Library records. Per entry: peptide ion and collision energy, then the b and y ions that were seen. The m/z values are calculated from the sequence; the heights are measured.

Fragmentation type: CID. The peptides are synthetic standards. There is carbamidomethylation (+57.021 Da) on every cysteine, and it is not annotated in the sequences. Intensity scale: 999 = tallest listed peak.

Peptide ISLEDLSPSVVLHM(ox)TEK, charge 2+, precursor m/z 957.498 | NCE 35
<pre>
314.207(8) "b3"
377.203(20) "y3"
443.250(20) "b4"
524.238(50) "y4"
530.279(33) "y9++"
558.277(91) "b5"
578.805(33) "y10++"
622.321(25) "y11++"
661.297(118) "y5"
671.361(42) "b6"
678.863(52) "y12++"
736.377(61) "y13++"
758.393(56) "b7"
769.400(33) "b14++"
774.381(161) "y6"
800.898(70) "y14++"
855.446(30) "b8"
857.440(145) "y15++"
873.450(190) "y7"
884.445(28) "b16++"
900.956(64) "y16++"
942.478(25) "b9"
972.518(30) "y8"
1041.546(34) "b10"
1059.550(43) "y9"
1140.615(48) "b11"
1156.603(999) "y10"
1243.635(513) "y11"
1253.699(28) "b12"
1356.719(142) "y12"
1390.758(64) "b13"
1471.746(66) "y13"
1537.793(33) "b14"
1600.789(13) "y14"
1638.841(18) "b15"
1713.873(4) "y15"
1767.883(20) "b16"
1800.905(1) "y16"
</pre>

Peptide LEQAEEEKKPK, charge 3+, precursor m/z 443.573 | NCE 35
<pre>
243.134(752) "b2"
244.166(128) "y2"
250.681(87) "y4++"
315.203(45) "y5++"
371.193(183) "b3"
372.261(107) "y3"
379.724(89) "y6++"
479.764(324) "y8++"
500.355(39) "y4"
543.793(999) "y9++"
571.272(29) "b5"
591.804(43) "b10++"
608.314(640) "y10++"
629.398(77) "y5"
700.315(69) "b6"
</pre>

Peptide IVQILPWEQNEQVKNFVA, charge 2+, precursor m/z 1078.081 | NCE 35
<pre>
336.192(4) "y3"
341.218(105) "b3"
450.235(13) "y4"
454.302(168) "b4"
524.775(5) "y9++"
567.386(226) "b5"
578.330(195) "y5"
653.325(7) "y11++"
664.439(9) "b6"
677.398(49) "y6"
746.365(11) "y12++"
794.891(76) "y13++"
805.457(18) "y7"
850.519(45) "b7"
851.433(74) "y14++"
853.467(16) "b14++"
910.489(82) "b15++"
934.499(52) "y8"
972.005(72) "y16++"
979.561(80) "b8"
984.023(999) "b16++"
1021.539(31) "y17++"
1033.557(787) "b17++"
1048.542(83) "y9"
1107.620(50) "b9"
1176.601(40) "y10"
1221.663(26) "b10"
1305.643(50) "y11"
1350.705(47) "b11"
1478.764(51) "b12"
1491.723(15) "y12"
1577.832(197) "b13"
1588.775(666) "y13"
1701.859(70) "y14"
1705.927(24) "b14"
1814.944(11) "y15"
1819.970(8) "b15"
</pre>

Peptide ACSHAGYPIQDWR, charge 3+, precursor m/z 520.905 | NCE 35
<pre>
175.119(35) "y1"
181.103(6) "y2++"
232.075(25) "b2"
264.105(20) "b5++"
302.646(126) "y4++"
359.188(21) "y5++"
361.198(128) "y2"
374.148(164) "b7++"
407.714(579) "y6++"
422.674(764) "b8++"
456.166(66) "b4"
476.225(254) "y3"
479.216(967) "b9++"
527.203(19) "b5"
543.245(207) "b10++"
553.275(47) "y9++"
584.225(25) "b6"
600.759(163) "b11++"
604.284(999) "y4"
621.804(6) "y10++"
665.320(144) "y11++"
693.798(45) "b12++"
717.368(112) "y5"
745.336(28) "y12++"
747.288(379) "b7"
814.421(113) "y6"
844.341(7) "b8"
957.425(66) "b9"
977.484(1) "y7"
1034.505(1) "y8"
1085.483(1) "b10"
1105.542(2) "y9"
</pre>

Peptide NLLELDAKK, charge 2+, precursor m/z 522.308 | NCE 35
<pre>
147.113(2) "y1"
228.134(186) "b2"
231.140(1) "y4++"
275.208(11) "y2"
341.218(208) "b3"
346.245(84) "y3"
352.203(1) "y6++"
408.745(86) "y7++"
449.256(12) "b8++"
461.272(98) "y4"
465.287(136) "y8++"
470.261(146) "b4"
574.356(210) "y5"
583.345(18) "b5"
698.372(55) "b6"
703.398(566) "y6"
769.409(29) "b7"
816.483(999) "y7"
897.504(23) "b8"
929.567(7) "y8"
</pre>

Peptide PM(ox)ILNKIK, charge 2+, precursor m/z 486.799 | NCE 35
<pre>
147.113(194) "y1"
245.095(662) "b2"
260.197(260) "y2"
308.213(29) "y5++"
357.204(168) "b6++"
358.180(445) "b3"
388.292(152) "y3"
413.746(337) "b7++"
438.273(450) "y7++"
471.264(404) "b4"
502.335(265) "y4"
585.307(259) "b5"
615.419(468) "y5"
713.401(489) "b6"
728.503(999) "y6"
826.486(874) "b7"
875.538(109) "y7"
</pre>

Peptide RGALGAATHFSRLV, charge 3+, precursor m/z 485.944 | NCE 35
<pre>
143.087(1) "b3++"
194.139(2) "y3++"
199.629(8) "b4++"
214.130(3) "b2"
228.140(4) "b5++"
231.170(11) "y2"
237.655(1) "y4++"
263.658(14) "b6++"
285.167(43) "b3"
299.177(15) "b7++"
311.190(9) "y5++"
349.701(42) "b8++"
379.719(459) "y6++"
387.271(95) "y3"
398.251(31) "b4"
430.243(174) "y7++"
455.272(77) "b5"
465.761(113) "y8++"
474.303(423) "y4"
491.764(99) "b10++"
501.280(10) "y9++"
526.310(185) "b6"
529.791(12) "y10++"
535.281(20) "b11++"
586.333(14) "y11++"
597.347(316) "b7"
613.331(58) "b12++"
621.372(999) "y5"
650.362(24) "y13++"
669.873(29) "b13++"
698.394(504) "b8"
758.431(237) "y6"
835.453(23) "b9"
859.478(46) "y7"
930.516(10) "y8"
982.522(1) "b10"
1001.553(2) "y9"
1058.574(5) "y10"
1069.554(1) "b11"
1171.658(1) "y11"
1242.695(1) "y12"
</pre>

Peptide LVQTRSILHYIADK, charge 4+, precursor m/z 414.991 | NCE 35
<pre>
147.113(6) "y1"
167.092(1) "y3++"
213.160(48) "b2"
249.466(2) "y6+++"
262.140(1) "y2"
287.161(1) "y7+++"
299.687(6) "b5++"
305.166(8) "y5++"
324.855(1) "y8+++"
333.177(7) "y3"
341.218(6) "b3"
343.203(3) "b6++"
350.214(12) "b9+++"
353.866(1) "y9+++"
373.695(9) "y6++"
399.745(2) "b7++"
405.900(23) "y10+++"
430.237(8) "y7++"
439.582(55) "y11+++"
442.263(3) "b11+++"
442.266(3) "b4"
446.261(10) "y4"
456.287(2) "b8++"
482.268(999) "y12+++"
486.779(4) "y8++"
504.284(18) "b13+++"
515.291(349) "y13+++"
524.817(16) "b9++"
530.295(20) "y9++"
598.367(1) "b5"
606.348(5) "b10++"
608.346(1) "y10++"
609.324(14) "y5"
658.870(7) "y11++"
662.890(1) "b11++"
685.399(1) "b6"
698.409(4) "b12++"
746.383(3) "y6"
798.483(3) "b7"
859.467(1) "y7"
911.567(2) "b8"
</pre>

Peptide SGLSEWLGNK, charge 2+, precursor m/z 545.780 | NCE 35
<pre>
258.145(166) "b3"
261.156(79) "y2"
309.174(6) "y5++"
318.177(421) "y3"
345.177(122) "b4"
417.211(18) "y7++"
431.261(247) "y4"
473.753(543) "y8++"
474.219(543) "b5"
502.264(28) "y9++"
617.341(432) "y5"
660.299(166) "b6"
746.383(406) "y6"
773.383(358) "b7"
830.404(110) "b8"
833.415(999) "y7"
944.447(51) "b9"
946.499(88) "y8"
1003.521(13) "y9"
</pre>

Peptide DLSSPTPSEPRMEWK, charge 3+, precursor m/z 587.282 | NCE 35
<pre>
167.100(2) "y2++"
229.118(129) "b2"
297.141(8) "y4++"
316.150(69) "b3"
333.192(28) "y2"
375.192(33) "y5++"
403.182(66) "b4"
423.718(60) "y6++"
462.235(7) "y3"
488.239(52) "y7++"
500.235(33) "b5"
531.755(14) "y8++"
580.282(23) "y9++"
593.275(6) "y4"
601.283(9) "b6"
649.806(1) "b12++"
679.332(621) "y11++"
698.336(17) "b7"
714.327(33) "b13++"
722.848(259) "y12++"
749.376(49) "y5"
766.364(999) "y13++"
785.368(12) "b8"
807.367(42) "b14++"
822.906(4) "y14++"
846.429(4) "y6"
914.410(20) "b9"
975.472(1) "y7"
1011.463(4) "b10"
1062.504(1) "y8"
1159.556(5) "y9"
</pre>

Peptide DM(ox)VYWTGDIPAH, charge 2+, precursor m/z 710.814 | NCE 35
<pre>
227.114(35) "y2"
263.070(266) "b2"
305.153(1) "y6++"
324.167(879) "y3"
362.138(461) "b3"
437.251(304) "y4"
525.201(331) "b4"
530.248(16) "y9++"
552.278(96) "y5"
609.299(557) "y6"
653.300(138) "y11++"
812.328(296) "b6"
869.350(45) "b7"
896.426(999) "y8"
984.377(139) "b8"
1059.489(678) "y9"
1097.461(752) "b9"
1158.558(275) "y10"
1194.514(11) "b10"
1265.551(53) "b11"
1305.593(1) "y11"
</pre>